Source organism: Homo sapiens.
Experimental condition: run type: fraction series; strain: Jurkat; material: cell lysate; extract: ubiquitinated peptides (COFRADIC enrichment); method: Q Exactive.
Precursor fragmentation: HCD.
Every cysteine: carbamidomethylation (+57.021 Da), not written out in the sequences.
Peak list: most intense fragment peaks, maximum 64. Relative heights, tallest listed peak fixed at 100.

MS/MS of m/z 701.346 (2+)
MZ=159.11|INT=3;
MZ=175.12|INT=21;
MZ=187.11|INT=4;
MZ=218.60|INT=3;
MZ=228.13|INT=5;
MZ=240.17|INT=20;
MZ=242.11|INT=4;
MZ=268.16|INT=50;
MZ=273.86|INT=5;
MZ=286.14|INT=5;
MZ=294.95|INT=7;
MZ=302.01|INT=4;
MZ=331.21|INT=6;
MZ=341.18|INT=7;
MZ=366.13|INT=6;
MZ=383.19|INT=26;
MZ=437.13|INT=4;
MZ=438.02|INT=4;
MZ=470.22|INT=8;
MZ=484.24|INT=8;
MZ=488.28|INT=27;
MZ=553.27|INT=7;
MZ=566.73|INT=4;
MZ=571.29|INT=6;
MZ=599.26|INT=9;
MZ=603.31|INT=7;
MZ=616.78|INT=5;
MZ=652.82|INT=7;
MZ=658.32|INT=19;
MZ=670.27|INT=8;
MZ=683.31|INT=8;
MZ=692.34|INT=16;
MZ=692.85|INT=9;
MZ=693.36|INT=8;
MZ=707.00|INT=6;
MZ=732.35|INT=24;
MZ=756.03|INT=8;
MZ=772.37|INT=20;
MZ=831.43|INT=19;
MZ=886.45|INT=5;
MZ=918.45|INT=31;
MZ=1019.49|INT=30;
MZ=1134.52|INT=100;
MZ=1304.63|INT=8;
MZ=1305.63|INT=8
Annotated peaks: [(175.12, "y1+ +R"), (488.28, "y4+ +ALE"), (603.31, "y5+ +D"), (732.35, "y6+ +E"), (831.43, "y7+ +V"), (918.45, "y8+ +S"), (1019.49, "y9+ +T"), (1134.52, "y10+ +D"), (268.16, "b2+ +[+42.0106]-PK"), (383.19, "b3+ +D"), (484.24, "b4+ +T"), (553.27, "b5-H2O+"), (240.17, "a2+"), (692.34, "p-H2O++"), (159.11, "int SV-CO"), (187.11, "int SV")]
Proposed sequence: [+42.0106]-PKDTSVEDALER
Match confidence: 70%
Next best: PK[+42.0106]DTSVEDALER - 25%
Source protein: Large ribosomal subunit protein uL24m (MRPL24, Q96A35)
Observed mass: 1400.677 Da